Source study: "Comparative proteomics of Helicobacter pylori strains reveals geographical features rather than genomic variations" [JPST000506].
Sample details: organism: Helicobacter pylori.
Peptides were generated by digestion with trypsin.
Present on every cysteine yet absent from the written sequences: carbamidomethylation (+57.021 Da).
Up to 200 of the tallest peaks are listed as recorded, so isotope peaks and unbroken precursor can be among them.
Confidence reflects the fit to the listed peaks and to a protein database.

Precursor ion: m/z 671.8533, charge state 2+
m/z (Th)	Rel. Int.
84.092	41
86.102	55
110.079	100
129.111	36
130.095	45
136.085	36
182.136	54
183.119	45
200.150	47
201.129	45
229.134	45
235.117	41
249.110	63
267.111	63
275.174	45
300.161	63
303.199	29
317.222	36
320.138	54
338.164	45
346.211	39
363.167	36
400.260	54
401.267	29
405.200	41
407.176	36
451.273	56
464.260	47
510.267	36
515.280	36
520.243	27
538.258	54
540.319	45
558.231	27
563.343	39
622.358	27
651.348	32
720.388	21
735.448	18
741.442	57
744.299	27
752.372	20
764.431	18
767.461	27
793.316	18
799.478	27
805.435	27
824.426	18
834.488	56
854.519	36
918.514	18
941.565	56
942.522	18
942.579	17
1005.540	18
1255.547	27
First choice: AEHSILLDM[Oxidation]GIK
Confidence: 99%
PTMs: oxidation on M9 | Molecular formula: C58H99N15O19S | Calculated monoisotopic mass: 1341.6962 Da | Error: -3.1 ppm | Matched intensity: 35% | Protein: Aminopeptidase HP_1037 (HP_1037, O25681) | Residues: 208-219 | Taxon: Helicobacter pylori | Neutral mass: 1341.692 Da | Residues the ladder does not order: A1-H3, G10-K12
Fragment matches: 317.222 [y3], 320.138 [b3-H2O], 338.164 [y6-NH3++], 400.260 [y4-CH4SO], 401.267 [y4-CH4SO 13C], 407.176 [b4-H2O], 451.273 [y8-NH3++], 464.260 [y4], 510.267 [a5], 515.280 [y5-CH4SO], 520.243 [b5-H2O], 538.258 [b5], 651.348 [b6], 741.442 [y7-CH4SO], 764.431 [b7], 805.435 [y7], 918.514 [y8], 941.565 [y9-CH4SO], 942.579 [y9-CH4SO 13C], 1005.540 [y9]